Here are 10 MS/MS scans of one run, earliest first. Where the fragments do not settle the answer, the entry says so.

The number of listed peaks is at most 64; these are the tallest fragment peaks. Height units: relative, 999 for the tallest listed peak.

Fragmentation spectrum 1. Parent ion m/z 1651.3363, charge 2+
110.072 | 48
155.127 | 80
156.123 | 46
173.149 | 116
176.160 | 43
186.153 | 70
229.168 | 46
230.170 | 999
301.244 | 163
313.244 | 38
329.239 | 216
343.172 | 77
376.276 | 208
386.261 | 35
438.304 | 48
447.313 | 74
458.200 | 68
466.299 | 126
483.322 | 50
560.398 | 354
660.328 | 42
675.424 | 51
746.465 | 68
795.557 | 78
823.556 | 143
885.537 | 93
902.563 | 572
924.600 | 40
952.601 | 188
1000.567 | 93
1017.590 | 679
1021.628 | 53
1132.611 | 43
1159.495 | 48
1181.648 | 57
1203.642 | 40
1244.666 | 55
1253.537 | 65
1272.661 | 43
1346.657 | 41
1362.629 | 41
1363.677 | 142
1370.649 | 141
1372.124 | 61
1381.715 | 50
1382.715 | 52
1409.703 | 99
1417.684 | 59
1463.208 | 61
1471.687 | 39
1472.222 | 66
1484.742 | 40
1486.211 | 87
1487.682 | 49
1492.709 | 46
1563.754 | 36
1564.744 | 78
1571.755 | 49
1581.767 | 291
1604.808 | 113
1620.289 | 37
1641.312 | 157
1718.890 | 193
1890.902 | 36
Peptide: (tmt)-VHK(tmt)EC(cam)C(cam)HGDLLEC(cam)ADDRADLAK(tmt) at M+2
Confidence: firm
Alternative assignments: none in contention
What each peak is:
y1: 376.276
y2: 447.313
y3: 560.398
y4: 675.424
y5: 746.465
y6: 902.563
y7: 1017.590
y8: 1132.611
y9: 1203.642
y10: 1363.677
y11: 1492.709
y13: 1718.890
y20 2+: 1417.684
y21 2+: 1486.211
b1: 329.239
b2: 466.299
b3: 823.556
b4: 952.601
b6: 1272.661
b7: 1409.703
b9: 1581.767
b19 2+: 1370.649
y6-NH3: 885.537
y7-NH3: 1000.567
y10-NH3: 1346.657
b9-H2O: 1563.754
b9-NH3: 1564.744
a1: 301.244
a2: 438.304
a3: 795.557
a4: 924.600
a6: 1244.666
a7: 1381.715
precursor-H2O 2+: 1641.312
internal DRA: 343.172
internal ADDR: 458.200
imm. H: 110.072
whole tag: 230.170
a7 iso1: 1382.715

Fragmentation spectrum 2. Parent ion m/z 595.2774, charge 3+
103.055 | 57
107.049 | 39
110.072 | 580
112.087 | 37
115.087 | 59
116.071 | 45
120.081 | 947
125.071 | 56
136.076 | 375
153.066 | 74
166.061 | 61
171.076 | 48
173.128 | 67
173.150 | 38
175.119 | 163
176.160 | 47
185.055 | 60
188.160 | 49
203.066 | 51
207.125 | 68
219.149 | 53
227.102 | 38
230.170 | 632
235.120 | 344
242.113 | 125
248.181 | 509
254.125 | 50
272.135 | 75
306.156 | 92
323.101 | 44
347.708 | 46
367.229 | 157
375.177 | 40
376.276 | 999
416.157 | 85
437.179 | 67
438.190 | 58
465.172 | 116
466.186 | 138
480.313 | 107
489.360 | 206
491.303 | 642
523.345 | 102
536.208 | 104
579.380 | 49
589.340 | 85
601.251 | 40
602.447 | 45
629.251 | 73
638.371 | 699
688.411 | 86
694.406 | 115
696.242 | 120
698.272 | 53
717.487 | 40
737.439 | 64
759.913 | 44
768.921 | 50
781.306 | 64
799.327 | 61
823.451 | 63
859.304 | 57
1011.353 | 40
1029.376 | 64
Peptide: DDPHAC(cam)YSTVFDK(tmt)
Confidence: firm
Alternative assignments: none in contention
What each peak is:
y1: 376.276
y2: 491.303
y3: 638.371
y4: 737.439
b4: 465.172
b5: 536.208
b6: 696.242
b7: 859.304
b9-H2O: 1029.376
a2: 203.066
a4: 437.179
internal PH-CO: 207.125
internal PH: 235.120
internal PHA: 306.156
internal PHAC(cam): 466.186
internal PHAC(cam)Y: 629.251
imm. H: 110.072
imm. F: 120.081
imm. Y: 136.076
whole tag: 230.170

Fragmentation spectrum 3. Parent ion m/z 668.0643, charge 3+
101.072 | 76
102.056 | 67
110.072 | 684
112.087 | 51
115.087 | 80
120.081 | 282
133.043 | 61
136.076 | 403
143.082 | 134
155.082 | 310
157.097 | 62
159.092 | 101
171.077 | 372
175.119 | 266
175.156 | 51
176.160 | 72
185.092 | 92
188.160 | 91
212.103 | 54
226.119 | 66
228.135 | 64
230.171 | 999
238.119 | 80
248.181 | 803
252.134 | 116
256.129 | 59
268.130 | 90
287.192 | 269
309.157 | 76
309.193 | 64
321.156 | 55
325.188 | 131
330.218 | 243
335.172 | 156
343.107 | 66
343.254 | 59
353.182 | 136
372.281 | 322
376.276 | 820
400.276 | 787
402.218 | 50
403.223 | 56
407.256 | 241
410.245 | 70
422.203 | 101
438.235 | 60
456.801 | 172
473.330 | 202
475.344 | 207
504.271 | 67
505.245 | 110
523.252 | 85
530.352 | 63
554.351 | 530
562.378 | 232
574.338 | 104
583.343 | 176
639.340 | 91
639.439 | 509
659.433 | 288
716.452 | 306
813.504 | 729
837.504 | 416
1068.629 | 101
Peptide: (tmt)-GIPGLP(ox)GPPGTPGPSVK(tmt)
Confidence: fair
Alternative assignments: none in contention
What each peak is:
y1: 376.276
y2: 475.344
y3: 562.378
y4: 659.433
y4 2+: 330.218
y5: 716.452
y6: 813.504
y6 2+: 407.256
y9: 1068.629
y10 2+: 583.343
b1: 287.192
b2: 400.276
b4: 554.351
b7: 837.504
y10-H2O 2+: 574.338
a2: 372.281
internal P(ox)G-CO: 143.082
internal PG: 155.082
internal PS-CO: 157.097
internal P(ox)G: 171.077
internal PS: 185.092
internal PGT-H2O: 238.119
internal GPP: 252.134
internal PGT: 256.129
internal P(ox)GP: 268.130
internal GPPG: 309.157
internal PPGT: 353.182
internal P(ox)GPPG: 422.203
internal PGLP(ox)G: 438.235
internal P(ox)GPPGT: 523.252
whole tag: 230.171

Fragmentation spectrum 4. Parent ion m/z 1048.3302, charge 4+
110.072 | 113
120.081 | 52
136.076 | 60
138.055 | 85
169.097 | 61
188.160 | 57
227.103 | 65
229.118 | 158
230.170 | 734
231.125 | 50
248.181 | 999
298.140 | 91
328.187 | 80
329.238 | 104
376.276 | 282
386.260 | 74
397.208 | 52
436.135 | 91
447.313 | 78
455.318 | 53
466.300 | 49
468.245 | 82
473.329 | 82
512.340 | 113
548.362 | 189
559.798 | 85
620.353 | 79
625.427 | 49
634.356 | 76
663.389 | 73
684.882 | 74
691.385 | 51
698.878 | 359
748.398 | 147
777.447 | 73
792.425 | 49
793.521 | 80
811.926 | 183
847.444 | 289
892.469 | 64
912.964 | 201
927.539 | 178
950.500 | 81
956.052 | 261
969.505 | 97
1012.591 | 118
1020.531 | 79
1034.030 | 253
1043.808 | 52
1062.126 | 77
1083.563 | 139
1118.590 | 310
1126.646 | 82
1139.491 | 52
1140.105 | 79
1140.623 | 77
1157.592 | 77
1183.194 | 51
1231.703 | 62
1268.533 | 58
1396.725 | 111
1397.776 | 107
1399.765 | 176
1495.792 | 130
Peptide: (tmt)-ARVHVSEEGAEPEAMLEVLGPK(tmt)PALPAGTEDTAK(tmt) at M+3
Confidence: good
Alternative assignments: none in contention
What each peak is:
y1: 376.276
y2: 447.313
y3: 548.362
y4: 663.389
y5: 792.425
y7: 950.500
y9: 1118.590
y9 2+: 559.798
y12: 1399.765
y14 2+: 927.539
y15 2+: 956.052
y16 2+: 1012.591
y17 2+: 1062.126
y18 2+: 1126.646
y19 2+: 1183.194
y12-H2O 2+: 691.385
internal AEP: 298.140
internal GPK(tmt): 512.340
internal LGPK(tmt): 625.427
imm. H: 110.072
whole tag: 230.170

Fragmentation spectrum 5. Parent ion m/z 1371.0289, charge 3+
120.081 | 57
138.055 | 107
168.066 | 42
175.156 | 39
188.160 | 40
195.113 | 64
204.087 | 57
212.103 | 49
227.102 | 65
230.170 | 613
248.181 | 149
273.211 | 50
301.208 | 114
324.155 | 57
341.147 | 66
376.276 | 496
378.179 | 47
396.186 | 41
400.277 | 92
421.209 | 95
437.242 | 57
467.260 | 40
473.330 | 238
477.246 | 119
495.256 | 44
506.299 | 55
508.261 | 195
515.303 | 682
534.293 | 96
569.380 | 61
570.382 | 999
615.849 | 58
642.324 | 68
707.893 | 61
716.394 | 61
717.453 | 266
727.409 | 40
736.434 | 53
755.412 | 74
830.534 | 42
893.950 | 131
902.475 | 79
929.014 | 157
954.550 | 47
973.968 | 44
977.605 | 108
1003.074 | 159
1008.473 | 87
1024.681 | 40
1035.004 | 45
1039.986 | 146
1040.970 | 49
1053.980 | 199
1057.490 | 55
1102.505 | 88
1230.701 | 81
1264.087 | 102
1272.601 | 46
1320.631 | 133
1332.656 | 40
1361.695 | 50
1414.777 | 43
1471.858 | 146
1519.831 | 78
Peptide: (tmt)-AVDPTC(cam)K(tmt)PSPC(cam)DC(cam)C(cam)PPPELPGGPSVFIFPPK(tmt)
Confidence: firm
Alternative assignments: none in contention
What each peak is:
y1: 376.276
y2: 473.330
y3: 570.382
y4: 717.453
y5: 830.534
y6: 977.605
y12: 1471.858
y12 2+: 736.434
y16 2+: 954.550
y17 2+: 1003.074
b1: 301.208
b2: 400.277
b3: 515.303
b7: 1230.701
b7 2+: 615.849
b9: 1414.777
b9 2+: 707.893
b12 2+: 893.950
b13 2+: 973.968
b14 2+: 1053.980
b15 2+: 1102.505
b18 2+: 1264.087
b19 2+: 1320.631
a1: 273.211
internal PP: 195.113
internal PGG: 212.103
internal PE: 227.102
internal PPE: 324.155
internal PGGPS: 396.186
internal PPPE: 421.209
internal PPEL: 437.242
internal PGGPSV: 495.256
internal PPPEL: 534.293
internal PTC(cam)K(tmt): 716.394
imm. F: 120.081
whole tag: 230.170

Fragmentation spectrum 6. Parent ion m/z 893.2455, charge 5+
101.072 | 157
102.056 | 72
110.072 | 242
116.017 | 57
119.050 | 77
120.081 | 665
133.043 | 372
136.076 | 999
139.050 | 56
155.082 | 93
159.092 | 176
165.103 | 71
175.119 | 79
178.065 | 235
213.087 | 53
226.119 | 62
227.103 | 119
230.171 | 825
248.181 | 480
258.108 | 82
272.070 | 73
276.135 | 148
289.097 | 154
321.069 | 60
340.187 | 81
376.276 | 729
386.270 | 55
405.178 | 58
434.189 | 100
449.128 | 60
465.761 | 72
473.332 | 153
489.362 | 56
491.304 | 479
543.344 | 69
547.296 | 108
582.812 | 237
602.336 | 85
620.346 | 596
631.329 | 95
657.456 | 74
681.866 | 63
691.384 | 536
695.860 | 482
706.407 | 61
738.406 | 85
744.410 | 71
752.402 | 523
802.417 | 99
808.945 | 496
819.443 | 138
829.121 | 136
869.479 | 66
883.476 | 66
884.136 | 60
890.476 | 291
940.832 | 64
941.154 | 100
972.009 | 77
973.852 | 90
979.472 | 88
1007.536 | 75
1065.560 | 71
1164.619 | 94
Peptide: (tmt)-RHPYFYAPELLYYANK(tmt)YN(deam)GVFQEC(cam)C(cam)QAEDK(tmt)
Confidence: fair
Alternative assignments: (tmt)-RHPYFYAPELLYYANK(tmt)YNGVFQEC(cam)C(cam)QAEDK(tmt) at M+1 (speculative); (tmt)-RHPYFYAPELLYYAN(deam)K(tmt)YNGVFQEC(cam)C(cam)QAEDK(tmt) (speculative)
What each peak is for the leading candidate:
y1: 376.276
y2: 491.304
y3: 620.346
y4: 691.384
y5: 819.443
y6: 979.472
b1: 386.270
b5 2+: 465.761
b6 2+: 547.296
b7: 1164.619
b7 2+: 582.812
b9 2+: 695.860
b10 2+: 752.402
b11 2+: 808.945
b12 2+: 890.476
b13 2+: 972.009
b14 2+: 1007.536
b16 3+: 829.121
b17 3+: 883.476
b19 3+: 940.832
b20 3+: 973.852
b22 3+: 1065.560
y3-H2O: 602.336
y5-NH3: 802.417
internal PE: 227.103
internal QE: 258.108
internal FQ: 276.135
internal C(cam)Q: 289.097
internal C(cam)C(cam): 321.069
internal PEL: 340.187
internal FQE: 405.178
internal C(cam)C(cam)Q: 449.128
internal ANK(tmt): 543.344
internal YANK(tmt): 706.407
imm. Q: 101.072
imm. E: 102.056
imm. H: 110.072
imm. F: 120.081
imm. C(cam): 133.043
imm. Y: 136.076
whole tag: 230.171

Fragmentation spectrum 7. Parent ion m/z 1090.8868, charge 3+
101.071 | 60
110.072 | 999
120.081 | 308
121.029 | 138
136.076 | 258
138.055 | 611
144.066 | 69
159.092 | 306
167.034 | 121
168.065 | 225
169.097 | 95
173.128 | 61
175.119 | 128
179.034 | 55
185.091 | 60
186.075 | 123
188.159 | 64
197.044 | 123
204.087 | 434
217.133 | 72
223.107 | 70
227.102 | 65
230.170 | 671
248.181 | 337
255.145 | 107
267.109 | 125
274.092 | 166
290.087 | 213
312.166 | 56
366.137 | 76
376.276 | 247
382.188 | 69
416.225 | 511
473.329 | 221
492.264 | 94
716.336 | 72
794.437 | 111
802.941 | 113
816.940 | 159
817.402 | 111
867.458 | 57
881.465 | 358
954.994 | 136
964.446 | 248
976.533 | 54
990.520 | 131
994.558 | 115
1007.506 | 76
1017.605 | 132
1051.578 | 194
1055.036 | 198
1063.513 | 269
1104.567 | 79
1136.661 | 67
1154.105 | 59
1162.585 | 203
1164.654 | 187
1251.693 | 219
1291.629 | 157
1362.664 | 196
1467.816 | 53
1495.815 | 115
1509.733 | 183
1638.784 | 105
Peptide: SYWK(tmt)SLGISPFHEFAEVVFTANDSGPR
Confidence: firm
Alternative assignments: none in contention
What each peak is:
y1: 175.119
y4: 416.225
y7: 716.336
y9: 964.446
y10: 1063.513
y11: 1162.585
y12: 1291.629
y13: 1362.664
y14: 1509.733
y15: 1638.784
b4: 794.437
b5: 881.465
b6: 994.558
b7: 1051.578
b8: 1164.654
b9: 1251.693
b11: 1495.815
b12 2+: 816.940
b14 2+: 954.994
b15 2+: 990.520
b16 2+: 1055.036
b17 2+: 1104.567
b18 2+: 1154.105
y2-NH3: 255.145
y3-NH3: 312.166
a2: 223.107
a8: 1136.661
a11: 1467.816
internal SP: 185.091
internal HE: 267.109
internal PFH: 382.188
imm. H: 110.072
imm. F: 120.081
imm. Y: 136.076
imm. W: 159.092
whole tag: 230.170

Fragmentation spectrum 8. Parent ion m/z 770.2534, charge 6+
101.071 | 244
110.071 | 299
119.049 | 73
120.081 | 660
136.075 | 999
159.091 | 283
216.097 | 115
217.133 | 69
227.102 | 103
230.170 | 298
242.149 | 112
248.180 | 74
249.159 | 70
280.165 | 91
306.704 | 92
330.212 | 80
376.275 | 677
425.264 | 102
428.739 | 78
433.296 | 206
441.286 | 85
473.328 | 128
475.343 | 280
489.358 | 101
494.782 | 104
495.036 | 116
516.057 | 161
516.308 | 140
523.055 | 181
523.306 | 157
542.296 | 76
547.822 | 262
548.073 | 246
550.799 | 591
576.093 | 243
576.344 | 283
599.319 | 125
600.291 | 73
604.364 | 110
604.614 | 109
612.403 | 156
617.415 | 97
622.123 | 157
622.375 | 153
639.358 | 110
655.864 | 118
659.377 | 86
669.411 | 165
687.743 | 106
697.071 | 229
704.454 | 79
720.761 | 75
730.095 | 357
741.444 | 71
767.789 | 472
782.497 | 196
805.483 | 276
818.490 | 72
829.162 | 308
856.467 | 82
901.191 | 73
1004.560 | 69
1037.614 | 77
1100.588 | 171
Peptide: (tmt)-FK(tmt)DLGEEN(deam)FK(tmt)ALVLIAFAQYLQQC(cam)PFEDHVK(tmt) at M+1
Confidence: speculative
Alternative assignments: (tmt)-FK(tmt)DLGEENFK(tmt)ALVLIAFAQYLQQC(cam)PFEDHVK(tmt) at M+2 (speculative); (tmt)-FK(tmt)DLGEENFK(tmt)ALVLIAFAQYLQ(deam)QC(cam)PFEDHVK(tmt) at M+1 (speculative); (tmt)-FK(tmt)DLGEENFK(tmt)ALVLIAFAQ(deam)YLQQC(cam)PFEDHVK(tmt) at M+1 (speculative)
The extra dalton could be deamidation or an isotope peak.
What each peak is for the leading candidate:
y1: 376.275
y2: 475.343
y3: 612.403
y3 2+: 306.704
y5: 856.467
y5 2+: 428.739
y7: 1100.588
y7 2+: 550.799
b3 2+: 425.264
b7 2+: 639.358
imm. Q: 101.071
imm. H: 110.071
imm. F: 120.081
imm. Y: 136.075
whole tag: 230.170

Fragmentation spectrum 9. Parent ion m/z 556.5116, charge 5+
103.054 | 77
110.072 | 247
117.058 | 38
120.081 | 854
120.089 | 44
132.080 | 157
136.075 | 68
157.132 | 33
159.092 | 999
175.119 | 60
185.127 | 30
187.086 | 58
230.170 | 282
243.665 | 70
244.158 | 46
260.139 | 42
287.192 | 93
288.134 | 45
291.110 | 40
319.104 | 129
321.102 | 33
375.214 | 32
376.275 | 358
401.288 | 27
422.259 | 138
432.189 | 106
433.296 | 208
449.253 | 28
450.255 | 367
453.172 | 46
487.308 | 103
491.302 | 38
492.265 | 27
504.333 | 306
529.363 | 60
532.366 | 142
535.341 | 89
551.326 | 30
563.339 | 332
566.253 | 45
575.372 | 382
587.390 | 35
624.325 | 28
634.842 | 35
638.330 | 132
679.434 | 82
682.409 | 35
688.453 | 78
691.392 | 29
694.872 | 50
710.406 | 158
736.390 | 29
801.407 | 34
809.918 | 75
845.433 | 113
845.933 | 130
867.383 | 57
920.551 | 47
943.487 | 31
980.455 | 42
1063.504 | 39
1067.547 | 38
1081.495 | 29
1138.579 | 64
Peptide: (tmt)-GYIFIDEAHITEALTWLAQK(tmt) at M+1
Confidence: firm
Alternative assignments: none in contention
What each peak is:
y1: 376.275
y2: 504.333
y3: 575.372
y4: 688.453
b1: 287.192
b2: 450.255
b3: 563.339
b4: 710.406
b9 2+: 638.330
b10 2+: 694.872
b12 2+: 809.918
b13 2+: 845.433
y2-NH3: 487.308
y2-NH3 2+: 244.158
b11-H2O 2+: 736.390
b15-H2O 2+: 943.487
a2: 422.259
a3: 535.341
a4: 682.409
internal AL-CO: 157.132
internal AL: 185.127
internal TW-CO: 260.139
internal TW: 288.134
internal DEAH: 453.172
imm. H: 110.072
imm. F: 120.081
imm. Y: 136.075
imm. W: 159.092
whole tag: 230.170
b13 2+ iso1: 845.933

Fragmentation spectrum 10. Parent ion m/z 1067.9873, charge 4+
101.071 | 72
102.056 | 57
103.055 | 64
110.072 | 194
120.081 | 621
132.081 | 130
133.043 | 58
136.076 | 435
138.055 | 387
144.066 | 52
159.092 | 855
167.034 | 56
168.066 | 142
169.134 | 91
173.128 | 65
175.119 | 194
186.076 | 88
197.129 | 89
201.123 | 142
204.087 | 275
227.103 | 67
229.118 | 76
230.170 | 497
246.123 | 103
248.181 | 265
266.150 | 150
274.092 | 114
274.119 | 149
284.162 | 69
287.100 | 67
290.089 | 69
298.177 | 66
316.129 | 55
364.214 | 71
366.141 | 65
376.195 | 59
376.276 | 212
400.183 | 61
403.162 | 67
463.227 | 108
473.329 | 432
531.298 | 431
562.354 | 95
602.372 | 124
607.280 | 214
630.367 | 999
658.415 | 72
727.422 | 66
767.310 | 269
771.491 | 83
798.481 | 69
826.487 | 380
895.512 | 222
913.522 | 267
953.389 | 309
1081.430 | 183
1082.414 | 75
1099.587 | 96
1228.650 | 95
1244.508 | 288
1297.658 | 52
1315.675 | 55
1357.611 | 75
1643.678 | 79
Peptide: (tmt)-ATEVPVSWESFNN(deam)GDC(cam)FILDLGNDIYQWC(cam)GSSSNR at M+1
Confidence: fair
Alternative assignments: (tmt)-ATEVPVSWESFN(deam)NGDC(cam)FILDLGNDIYQWC(cam)GSSSNR at M+1 (speculative); (tmt)-ATEVPVSWESFNNGDC(cam)FILDLGNDIYQWC(cam)GSSSNR at M+2 (speculative)
The extra dalton could be deamidation or an isotope peak.
What each peak is for the leading candidate:
y1: 175.119
y3: 376.195
y4: 463.227
y6: 607.280
y7: 767.310
y8: 953.389
y10: 1244.508
y14: 1643.678
b3: 531.298
b4: 630.367
b5: 727.422
b6: 826.487
b7: 913.522
b9: 1228.650
b10: 1315.675
b7-H2O: 895.512
b10-H2O: 1297.658
a4: 602.372
internal VP-CO: 169.134
internal VP: 197.129
internal EV-CO: 201.123
internal EV: 229.118
internal SW-CO: 246.123
internal PVS-H2O: 266.150
internal SW: 274.119
internal PVS: 284.162
internal NN(deam)G: 287.100
internal WE: 316.129
internal DLGN: 400.183
internal SWE: 403.162
imm. Q: 101.071
imm. E: 102.056
imm. F: 120.081
imm. C(cam): 133.043
imm. Y: 136.076
imm. W: 159.092
whole tag: 230.170

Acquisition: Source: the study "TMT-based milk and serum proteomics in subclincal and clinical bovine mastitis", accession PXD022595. The biological source of the sample is Bos taurus. BCA protein assay; 35 µg protein reduced (DTT), alkylated (IAA), acetone-precipitated, trypsin-digested; TMT sixplex labelling with pooled internal standard; DDA LC-MS/MS on Q Exactive. Recorded for this sample: material: serum. The peptides result from digestion with trypsin. Analysis was carried out on Q Exactive.